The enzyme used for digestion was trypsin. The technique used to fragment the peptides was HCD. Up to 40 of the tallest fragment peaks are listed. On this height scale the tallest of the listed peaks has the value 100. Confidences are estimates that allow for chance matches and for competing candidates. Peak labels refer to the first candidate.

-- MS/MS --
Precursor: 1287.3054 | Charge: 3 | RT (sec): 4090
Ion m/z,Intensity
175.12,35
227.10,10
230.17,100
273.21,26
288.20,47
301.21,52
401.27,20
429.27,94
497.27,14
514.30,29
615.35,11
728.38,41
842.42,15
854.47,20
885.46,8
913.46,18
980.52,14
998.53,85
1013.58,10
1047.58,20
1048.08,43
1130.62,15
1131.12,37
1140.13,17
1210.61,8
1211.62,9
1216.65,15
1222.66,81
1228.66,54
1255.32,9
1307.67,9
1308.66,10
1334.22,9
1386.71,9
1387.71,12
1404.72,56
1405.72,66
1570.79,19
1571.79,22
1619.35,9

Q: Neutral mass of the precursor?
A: 3858.894 Da, the result of (m/z minus 1.00728) times 3.

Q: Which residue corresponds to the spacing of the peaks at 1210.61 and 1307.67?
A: The residue mass of proline (P) is 97.05, which matches the gap of 97.06.

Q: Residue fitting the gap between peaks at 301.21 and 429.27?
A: A gap of 128.06 fits glutamine (Q), residue mass 128.06.

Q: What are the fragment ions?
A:
175.12	y1
227.10	int PE
230.17	intact tag
273.21	a1
288.20	y2
301.21	b1
401.27	a2
429.27	b2
497.27	y4-NH3
514.30	y4
615.35	y5
728.38	b5
842.42	b6
854.47	y8
885.46	a7
913.46	b7
980.52	y10-H2O
998.53	y10
1047.58	b14-H3PO4++
1048.08	b14-H3PO4++ isotope
1210.61	y12
1211.62	y12 isotope
1307.67	y13
1308.66	y13 isotope
1386.71	y14-H2O
1387.71	y14-H2O isotope
1404.72	y14
1405.72	y14 isotope
1570.79	y16-H3PO4
1571.79	y16-H3PO4 isotope

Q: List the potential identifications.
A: [TMT6plex]-AQPSDNAPEK[TMT6plex]GNK[TMT6plex]S[Phospho]PS[Phospho]PPPDGSPAATPEIR (0.99)

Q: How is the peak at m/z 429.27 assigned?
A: It is b2 at m/z 429.27: the first 2 residues (AQ), charge 1+.

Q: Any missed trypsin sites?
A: Yes, 2: after K10 and K13.